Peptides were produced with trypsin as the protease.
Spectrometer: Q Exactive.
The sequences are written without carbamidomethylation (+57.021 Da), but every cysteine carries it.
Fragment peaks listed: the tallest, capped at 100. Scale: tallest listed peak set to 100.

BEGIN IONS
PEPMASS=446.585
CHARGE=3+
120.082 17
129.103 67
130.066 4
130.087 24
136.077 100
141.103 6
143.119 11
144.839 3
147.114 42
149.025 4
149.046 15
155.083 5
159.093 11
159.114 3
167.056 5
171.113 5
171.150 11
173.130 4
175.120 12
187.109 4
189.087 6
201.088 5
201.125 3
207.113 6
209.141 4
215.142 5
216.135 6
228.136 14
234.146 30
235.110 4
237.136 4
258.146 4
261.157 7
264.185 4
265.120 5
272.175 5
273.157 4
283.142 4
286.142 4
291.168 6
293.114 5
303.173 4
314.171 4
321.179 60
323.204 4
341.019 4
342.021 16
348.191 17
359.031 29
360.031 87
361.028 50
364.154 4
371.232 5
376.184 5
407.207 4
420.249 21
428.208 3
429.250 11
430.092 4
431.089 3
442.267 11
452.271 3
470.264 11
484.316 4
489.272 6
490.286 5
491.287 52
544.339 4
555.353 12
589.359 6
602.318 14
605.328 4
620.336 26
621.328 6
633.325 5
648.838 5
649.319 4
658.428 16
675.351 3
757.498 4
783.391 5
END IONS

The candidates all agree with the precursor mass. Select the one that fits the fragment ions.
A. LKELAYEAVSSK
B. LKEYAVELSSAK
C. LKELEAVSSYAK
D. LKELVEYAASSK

Pick A, LKELAYEAVSSK.

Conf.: 99%
What each peak is:
| m/z | ion |
|---|---|
| 129.103 | y1-18 |
| 130.087 | y1-17 |
| 136.077 | immonium Y |
| 147.114 | y1 |
| 216.135 | y2-18 |
| 234.146 | y2 |
| 258.146 | int AVS |
| 303.173 | y3-18 |
| 314.171 | int ELA |
| 321.179 | y3 |
| 364.154 | int AYE |
| 371.232 | b3 |
| 420.249 | y4 |
| 442.267 | int KELA |
| 484.316 | b4 |
| 491.287 | y5 |
| 555.353 | b5 |
| 602.318 | y6-18 |
| 620.336 | y6 |
| 783.391 | y7 |